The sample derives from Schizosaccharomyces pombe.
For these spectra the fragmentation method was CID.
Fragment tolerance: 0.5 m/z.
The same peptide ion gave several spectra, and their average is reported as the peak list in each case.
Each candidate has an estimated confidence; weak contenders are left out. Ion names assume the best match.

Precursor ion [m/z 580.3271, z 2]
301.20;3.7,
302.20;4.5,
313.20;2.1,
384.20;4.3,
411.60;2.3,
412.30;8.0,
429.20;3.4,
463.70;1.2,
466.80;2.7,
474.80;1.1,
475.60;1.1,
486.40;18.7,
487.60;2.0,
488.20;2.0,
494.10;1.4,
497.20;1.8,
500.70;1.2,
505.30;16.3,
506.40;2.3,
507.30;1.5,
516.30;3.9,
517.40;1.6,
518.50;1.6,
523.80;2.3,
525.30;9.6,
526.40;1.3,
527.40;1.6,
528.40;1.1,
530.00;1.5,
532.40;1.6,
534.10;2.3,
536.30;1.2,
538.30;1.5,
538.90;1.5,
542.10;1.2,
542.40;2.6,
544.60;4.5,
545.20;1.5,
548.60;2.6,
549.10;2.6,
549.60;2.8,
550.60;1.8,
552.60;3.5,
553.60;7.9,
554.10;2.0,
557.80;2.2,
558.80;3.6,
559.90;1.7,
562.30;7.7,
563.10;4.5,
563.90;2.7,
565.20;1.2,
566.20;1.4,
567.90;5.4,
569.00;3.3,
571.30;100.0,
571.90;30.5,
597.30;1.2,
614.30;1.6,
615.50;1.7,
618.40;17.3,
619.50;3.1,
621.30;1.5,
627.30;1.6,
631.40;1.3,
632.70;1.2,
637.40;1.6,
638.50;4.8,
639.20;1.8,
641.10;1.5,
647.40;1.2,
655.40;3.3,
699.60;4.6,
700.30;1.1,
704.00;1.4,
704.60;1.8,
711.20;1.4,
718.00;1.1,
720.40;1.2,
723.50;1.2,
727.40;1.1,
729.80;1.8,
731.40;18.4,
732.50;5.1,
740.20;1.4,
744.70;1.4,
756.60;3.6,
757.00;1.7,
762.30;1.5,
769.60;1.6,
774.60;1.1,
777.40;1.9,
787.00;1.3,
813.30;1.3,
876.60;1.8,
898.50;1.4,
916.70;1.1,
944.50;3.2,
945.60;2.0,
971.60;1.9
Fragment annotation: 505.30 y4, 618.40 y5 +L, 731.40 y6 +I, 944.50 y8 +NV, 516.30 y9²⁺ +S, 429.20 b4, 542.40 b5 +I, 655.40 b6 +L, 488.20 y4-NH3, 313.20 b3-NH3, 412.30 b4-NH3, 525.30 b5-NH3, 302.20 a3, 571.30 parent-H2O²⁺, 506.40 y4 13C, 526.40 b5-NH3 13C, 619.50 y5 13C, 732.50 y6 13C, 945.60 y8 13C
Proposed peptides: {"QSNVILPNFK": "99%"}
Mods: none
Elemental formula: C53H86N14O15
Calculated monoisotopic mass: 1158.6397 Da
Matched intensity: 49%
Organism: Schizosaccharomyces pombe
Residues the ladder does not order: N3-V4, P7-K10